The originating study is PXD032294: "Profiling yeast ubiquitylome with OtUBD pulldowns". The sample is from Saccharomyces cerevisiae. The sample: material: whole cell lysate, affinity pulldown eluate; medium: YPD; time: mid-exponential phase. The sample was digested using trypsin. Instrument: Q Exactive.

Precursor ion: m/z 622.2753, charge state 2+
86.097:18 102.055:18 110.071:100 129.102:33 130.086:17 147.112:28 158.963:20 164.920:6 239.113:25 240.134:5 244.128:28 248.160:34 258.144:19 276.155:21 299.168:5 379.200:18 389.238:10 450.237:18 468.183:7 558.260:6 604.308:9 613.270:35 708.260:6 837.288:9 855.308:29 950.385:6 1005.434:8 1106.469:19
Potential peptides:
* HTNDEEEIEK (prob. 0.99)
PTMs: none; Calculated monoisotopic mass: 1242.5364 Da; Precursor mass error: -0.3 ppm; Explained intensity: 68%; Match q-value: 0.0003; Protein match: Pre-rRNA-processing protein ESF1 (ESF1, Q06344); Residues: 473-482; Protein's organism: Saccharomyces cerevisiae; Observed mass: 1242.536 Da
Labelled peaks: imm H = 110.071, precursor-H2O++ = 613.270, y1-H2O = 129.102, b7 = 855.308, y1 = 147.112, b2 = 239.113, y2 = 276.155, y2-H2O = 258.144, imm E = 102.055, imm L/I = 86.097, y1-NH3 = 130.086, y3 = 389.238, y8 = 1005.434, b4 = 468.183, b8-H2O = 950.385, b6-H2O = 708.260